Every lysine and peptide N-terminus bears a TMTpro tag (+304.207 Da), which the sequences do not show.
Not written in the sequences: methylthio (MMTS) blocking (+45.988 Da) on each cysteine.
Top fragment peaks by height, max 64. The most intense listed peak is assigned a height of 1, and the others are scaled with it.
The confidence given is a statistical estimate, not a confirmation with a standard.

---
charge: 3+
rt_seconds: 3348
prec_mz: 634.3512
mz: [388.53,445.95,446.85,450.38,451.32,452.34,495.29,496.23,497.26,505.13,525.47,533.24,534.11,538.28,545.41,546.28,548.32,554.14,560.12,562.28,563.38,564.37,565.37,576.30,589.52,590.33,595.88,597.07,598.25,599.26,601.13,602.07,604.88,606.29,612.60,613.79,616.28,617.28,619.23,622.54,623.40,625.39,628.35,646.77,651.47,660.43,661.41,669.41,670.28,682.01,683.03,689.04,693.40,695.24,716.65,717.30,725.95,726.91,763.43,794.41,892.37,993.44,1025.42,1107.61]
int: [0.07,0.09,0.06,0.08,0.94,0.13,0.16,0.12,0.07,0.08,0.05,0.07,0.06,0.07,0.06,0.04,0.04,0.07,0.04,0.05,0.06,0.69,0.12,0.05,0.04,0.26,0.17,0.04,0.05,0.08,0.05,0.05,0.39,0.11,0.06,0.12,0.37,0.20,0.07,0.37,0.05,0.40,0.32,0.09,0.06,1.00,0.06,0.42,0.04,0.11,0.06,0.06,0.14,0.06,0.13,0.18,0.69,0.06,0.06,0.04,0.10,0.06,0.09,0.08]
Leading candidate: ESEIETNTELK [firm]
Modifications: only the fixed ones
Calculated mass: 1900.0286 Da
Intensity explained: 58%
Bonds covered: 7 of 10
Protein match: Zinc finger protein 318 (ZNF318, Q5VUA4)
Observed mass: 1900.032 Da
Residues the ladder does not order: E1-I4
Ions assigned:
* 451.32 = y_1
* 564.37 = y_2
* 693.40 = y_3
* 794.41 = y_4
* 763.43 = b_4
* 892.37 = b_5
* 993.44 = b_6
* 1107.61 = b_7
* 604.88 = b_8²⁺
* 669.41 = b_9²⁺
* 725.95 = b_10²⁺
* 682.01 = y_9-H2O²⁺
* 595.88 = b_8-H2O²⁺
* 660.43 = b_9-H2O²⁺
* 622.54 = a_3
* 628.35 = precursor-H2O³⁺
* 452.34 = y_1 iso1
* 565.37 = y_2 iso1

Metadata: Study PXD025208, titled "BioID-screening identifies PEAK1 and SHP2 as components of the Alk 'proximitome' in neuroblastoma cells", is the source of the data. The sample was taken from Homo sapiens. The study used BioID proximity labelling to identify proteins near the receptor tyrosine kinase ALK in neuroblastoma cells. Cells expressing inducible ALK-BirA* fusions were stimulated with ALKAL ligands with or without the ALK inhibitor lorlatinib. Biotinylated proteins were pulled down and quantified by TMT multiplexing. Experimental condition: strain: neuroblastoma cell line expressing inducible ALK-BirA*; material: cells; extract: streptavidin pull-down of biotinylated proteins. Proteolysis was carried out with trypsin. Spectra from Orbitrap Fusion Lumos, fragmentation method CID. Fragment m/z values are accurate only to about 0.5.